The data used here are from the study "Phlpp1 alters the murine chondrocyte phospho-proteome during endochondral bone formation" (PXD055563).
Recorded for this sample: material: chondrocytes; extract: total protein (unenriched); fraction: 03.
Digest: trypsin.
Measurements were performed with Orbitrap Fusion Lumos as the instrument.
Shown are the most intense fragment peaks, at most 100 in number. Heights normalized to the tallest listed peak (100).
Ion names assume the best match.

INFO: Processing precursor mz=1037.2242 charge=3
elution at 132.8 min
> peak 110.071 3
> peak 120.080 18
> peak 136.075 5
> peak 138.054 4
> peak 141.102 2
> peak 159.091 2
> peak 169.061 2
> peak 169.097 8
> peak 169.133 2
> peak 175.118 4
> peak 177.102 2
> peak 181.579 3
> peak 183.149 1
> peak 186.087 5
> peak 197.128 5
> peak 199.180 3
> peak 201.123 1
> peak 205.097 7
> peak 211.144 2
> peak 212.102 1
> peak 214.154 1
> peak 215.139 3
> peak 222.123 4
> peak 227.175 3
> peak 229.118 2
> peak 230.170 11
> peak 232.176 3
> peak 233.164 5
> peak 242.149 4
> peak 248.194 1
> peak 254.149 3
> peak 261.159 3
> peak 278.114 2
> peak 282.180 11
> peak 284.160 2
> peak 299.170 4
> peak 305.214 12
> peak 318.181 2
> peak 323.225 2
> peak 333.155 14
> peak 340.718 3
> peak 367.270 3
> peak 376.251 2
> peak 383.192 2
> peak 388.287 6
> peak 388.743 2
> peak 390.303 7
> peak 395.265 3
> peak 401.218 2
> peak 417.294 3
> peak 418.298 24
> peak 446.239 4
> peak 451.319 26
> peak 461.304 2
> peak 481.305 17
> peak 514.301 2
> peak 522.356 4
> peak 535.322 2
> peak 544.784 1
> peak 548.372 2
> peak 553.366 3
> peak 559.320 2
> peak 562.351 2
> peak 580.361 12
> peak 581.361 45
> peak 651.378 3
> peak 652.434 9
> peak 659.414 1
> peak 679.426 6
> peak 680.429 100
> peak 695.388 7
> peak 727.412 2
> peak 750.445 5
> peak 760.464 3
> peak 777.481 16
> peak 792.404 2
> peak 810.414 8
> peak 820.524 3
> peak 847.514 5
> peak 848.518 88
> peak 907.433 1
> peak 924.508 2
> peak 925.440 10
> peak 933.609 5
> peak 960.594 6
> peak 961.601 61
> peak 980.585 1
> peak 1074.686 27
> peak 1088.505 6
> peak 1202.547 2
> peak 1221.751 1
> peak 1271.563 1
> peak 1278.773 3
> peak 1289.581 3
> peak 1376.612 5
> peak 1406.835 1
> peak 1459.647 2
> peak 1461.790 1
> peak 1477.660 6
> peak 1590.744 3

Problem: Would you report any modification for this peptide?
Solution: Yes: a TMTpro tag on the N-terminus and a TMTpro tag on K22.

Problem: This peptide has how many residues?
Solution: 22 residues.

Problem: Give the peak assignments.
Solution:
y(1): 451.319
y(2): 580.361
y(3): 695.388
y(4): 810.414
y(5): 925.440
y(6): 1088.505
y(7): 1202.547
y(8): 1289.581
y(9): 1376.612
y(10): 1477.660
y(11): 1590.744
b(1): 418.298
b(2): 581.361
b(3): 680.429
b(4): 777.481
b(5): 848.518
b(6): 961.601
b(7): 1074.686
b(8): 1221.751
b(9): 1278.773
b(10): 1406.835
y(2)-H2O: 562.351
y(4)-H2O: 792.404
y(5)-H2O: 907.433
y(8)-H2O: 1271.563
y(10)-H2O: 1459.647
a(1): 390.303
a(2): 553.366
a(3): 652.434
a(5): 820.524
a(6): 933.609
int(PA-CO): 141.102
int(PA): 169.097
int(VP-CO): 169.133
int(FG-CO): 177.102
int(GQ): 186.087
int(VP): 197.128
int(LI-CO): 199.180
int(FG): 205.097
int(QL-CO): 214.154
int(LT): 215.139
int(LI): 227.175
int(IF-CO): 233.164
int(QL): 242.149
int(IF): 261.159
int(NY): 278.114
int(PAL): 282.180
int(GQL): 299.170
int(IFG): 318.181
int(FGQ): 333.155
int(PALI): 395.265
int(IFGQ): 446.239
imm. F: 120.080
imm. Y: 136.075
whole tag: 305.214

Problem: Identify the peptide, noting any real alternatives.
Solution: [TMTpro]-IYVPALIFGQLLTSSNYDDDEK[TMTpro], 99%

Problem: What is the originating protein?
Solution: DNA topoisomerase 2-alpha (Top2a, Q01320), residues 134 to 155.

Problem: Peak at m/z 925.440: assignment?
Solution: m/z 925.440 is labelled y(5), which refers to the last 5 residues (DDDEK), charge 1+.

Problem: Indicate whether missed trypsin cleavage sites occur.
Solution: None.

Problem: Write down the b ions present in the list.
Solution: b1, b2, b3, b4, b5, b6, b7, b8, b9 and b10.